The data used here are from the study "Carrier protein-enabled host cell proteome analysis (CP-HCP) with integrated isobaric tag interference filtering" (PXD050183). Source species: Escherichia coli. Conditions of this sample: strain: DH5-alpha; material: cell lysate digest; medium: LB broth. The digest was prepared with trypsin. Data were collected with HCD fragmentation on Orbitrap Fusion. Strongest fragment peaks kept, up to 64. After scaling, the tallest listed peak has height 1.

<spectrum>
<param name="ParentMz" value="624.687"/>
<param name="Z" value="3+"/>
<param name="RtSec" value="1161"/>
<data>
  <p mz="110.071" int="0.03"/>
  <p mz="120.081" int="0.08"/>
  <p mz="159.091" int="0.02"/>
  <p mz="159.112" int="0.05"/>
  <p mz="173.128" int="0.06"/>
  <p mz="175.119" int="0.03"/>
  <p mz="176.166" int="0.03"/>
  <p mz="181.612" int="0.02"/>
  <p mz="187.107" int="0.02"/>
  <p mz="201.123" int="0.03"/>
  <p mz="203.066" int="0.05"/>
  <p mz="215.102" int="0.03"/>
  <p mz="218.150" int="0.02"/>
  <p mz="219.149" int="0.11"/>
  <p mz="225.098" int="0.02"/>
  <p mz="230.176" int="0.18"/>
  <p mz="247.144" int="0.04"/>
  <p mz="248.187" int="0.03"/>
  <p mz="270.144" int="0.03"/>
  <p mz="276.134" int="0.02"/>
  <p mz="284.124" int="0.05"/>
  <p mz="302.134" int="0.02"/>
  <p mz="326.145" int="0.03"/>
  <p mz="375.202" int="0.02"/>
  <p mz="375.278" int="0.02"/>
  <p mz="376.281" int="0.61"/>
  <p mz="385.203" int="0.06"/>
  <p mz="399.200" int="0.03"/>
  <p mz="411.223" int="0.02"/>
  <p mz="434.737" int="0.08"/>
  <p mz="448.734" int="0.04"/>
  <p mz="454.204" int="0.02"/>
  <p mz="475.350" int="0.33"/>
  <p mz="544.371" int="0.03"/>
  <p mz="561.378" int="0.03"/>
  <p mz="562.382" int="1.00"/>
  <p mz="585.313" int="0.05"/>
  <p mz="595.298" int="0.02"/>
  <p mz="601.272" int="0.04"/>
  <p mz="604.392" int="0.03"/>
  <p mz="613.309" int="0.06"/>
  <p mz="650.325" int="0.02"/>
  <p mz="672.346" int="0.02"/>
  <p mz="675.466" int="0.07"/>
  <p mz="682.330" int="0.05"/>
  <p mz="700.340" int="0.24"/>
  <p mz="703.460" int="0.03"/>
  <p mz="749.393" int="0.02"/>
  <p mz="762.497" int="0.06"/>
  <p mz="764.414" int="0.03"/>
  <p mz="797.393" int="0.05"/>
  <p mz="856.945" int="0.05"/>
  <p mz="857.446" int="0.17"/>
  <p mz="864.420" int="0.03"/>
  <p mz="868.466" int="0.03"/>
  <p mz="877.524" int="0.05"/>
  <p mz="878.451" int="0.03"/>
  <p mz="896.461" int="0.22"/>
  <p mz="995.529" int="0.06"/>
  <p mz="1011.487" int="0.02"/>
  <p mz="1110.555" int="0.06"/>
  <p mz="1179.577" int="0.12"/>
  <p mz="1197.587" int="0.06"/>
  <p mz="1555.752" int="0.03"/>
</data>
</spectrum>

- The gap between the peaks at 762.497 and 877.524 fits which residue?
  Between the peaks lies a gap of 115.027, matching aspartate (D), for which the residue mass is 115.027.

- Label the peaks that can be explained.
  675.47 is y4; 762.50 is y5; 877.52 is y6; 247.14 is b2; 375.20 is b3; 613.31 is b5; 700.34 is b6; 797.39 is b7; 399.20 is b7^2+; 896.46 is b8; 448.73 is b8^2+; 995.53 is b9; 1110.56 is b10; 1197.59 is b11; 595.30 is b5-H2O; 682.33 is b6-H2O; 878.45 is b8-H2O; 1179.58 is b11-H2O; 219.15 is a2; 585.31 is a5; 672.35 is a6; 868.47 is a8; 159.11 is int SV-CO; 173.13 is int SI-CO; 187.11 is int SV; 201.12 is int SI; 203.07 is int DS; 215.10 is int VD; 225.10 is int HS; 276.13 is int FQ; 284.12 is int VDS-H2O; 302.13 is int VDS; 326.15 is int THS; 411.22 is int PVVD; 454.20 is int QTHS; 110.07 is immonium H; 120.08 is immonium F

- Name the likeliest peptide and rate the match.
  VFQTHSPVVDSISVK(tmt) [secure, 99%]